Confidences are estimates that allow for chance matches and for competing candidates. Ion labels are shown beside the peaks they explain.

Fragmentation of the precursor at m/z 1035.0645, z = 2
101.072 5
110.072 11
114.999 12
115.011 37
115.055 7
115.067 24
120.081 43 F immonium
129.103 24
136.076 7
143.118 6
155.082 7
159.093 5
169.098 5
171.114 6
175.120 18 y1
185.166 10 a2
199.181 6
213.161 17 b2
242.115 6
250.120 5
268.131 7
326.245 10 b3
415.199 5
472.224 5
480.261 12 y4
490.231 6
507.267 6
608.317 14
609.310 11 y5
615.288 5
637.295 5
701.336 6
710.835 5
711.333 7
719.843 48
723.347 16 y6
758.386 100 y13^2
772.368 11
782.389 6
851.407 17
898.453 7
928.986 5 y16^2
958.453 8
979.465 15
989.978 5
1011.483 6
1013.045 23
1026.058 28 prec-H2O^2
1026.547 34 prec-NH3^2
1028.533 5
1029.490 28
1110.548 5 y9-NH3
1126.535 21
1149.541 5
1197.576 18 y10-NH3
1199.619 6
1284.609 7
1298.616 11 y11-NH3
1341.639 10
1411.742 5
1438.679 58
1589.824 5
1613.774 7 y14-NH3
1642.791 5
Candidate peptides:
1. LVIIDSLTSTFRNEFTGR (confidence 0.90)
Molecular formula: C92H149N25O29 | Theoretical neutral mass: 2068.0953 Da | Bonds covered: 7 of 17 | Protein match: DNA repair and recombination protein RadA (radA, P0CW59) | Location: 207-224 | Species: Methanococcus maripaludis | Stretches of unproven order: L1-V2, I4-D5, S6-R12, F15-G17
Likely also present: MPSVSAQAWAPTSFGFPGSAFQQDTNFAR, charge 3, m/z 1035.15; its peaks: y4 507.267, y5 608.317, b7 701.336, b8 772.368, y7 851.407, b9 958.453, y8 979.465, b10 1029.490, b11 1126.535, y11 1284.609, y13 1438.679

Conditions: Organisms in this study: Nitratidesulfovibrio vulgaris str. Hildenborough and Methanococcus maripaludis S2. Digestion protease: trypsin. Spectra from Orbitrap Exploris 480, fragmentation method HCD.